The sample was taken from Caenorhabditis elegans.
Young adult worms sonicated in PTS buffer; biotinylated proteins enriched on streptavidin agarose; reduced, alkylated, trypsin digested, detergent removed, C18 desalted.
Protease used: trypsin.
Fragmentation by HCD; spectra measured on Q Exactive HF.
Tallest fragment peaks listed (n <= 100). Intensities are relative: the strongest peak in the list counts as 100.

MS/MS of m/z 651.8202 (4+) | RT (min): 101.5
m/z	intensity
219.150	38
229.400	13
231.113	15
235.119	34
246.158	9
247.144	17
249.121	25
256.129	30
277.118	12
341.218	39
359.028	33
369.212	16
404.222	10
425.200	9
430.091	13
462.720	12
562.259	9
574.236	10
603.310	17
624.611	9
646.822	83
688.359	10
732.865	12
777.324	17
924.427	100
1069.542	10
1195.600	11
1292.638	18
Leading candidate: EFMTTQGVFVATPTGIPHQHYDK
Chance of being right: 90%
Modified residues: none
Theoretical neutral mass: 2603.2479 Da
Error: +1.5 ppm
Explained intensity: 68%
Bond coverage: 6 of 22
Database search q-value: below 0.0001
Protein match: Uncharacterized protein (C46G7.2, O02141)
Observed mass: 2603.252 Da
Order taken from the database: E1-F2, M3-V10, A11-T12, P13-I16, P17-Q19, Y21-K23
Fragment annotation:
internal-VF-CO	219.150
internal-PH	235.119
internal-VF	247.144
a2	249.121
internal-PTG	256.129
b2	277.118
internal-VATP	369.212
y3	425.200
y7(2+)	462.720
y4	562.259
y11(2+)	646.822
y13(2+)	732.865
b7-H2O	777.324
y7	924.427
y11	1292.638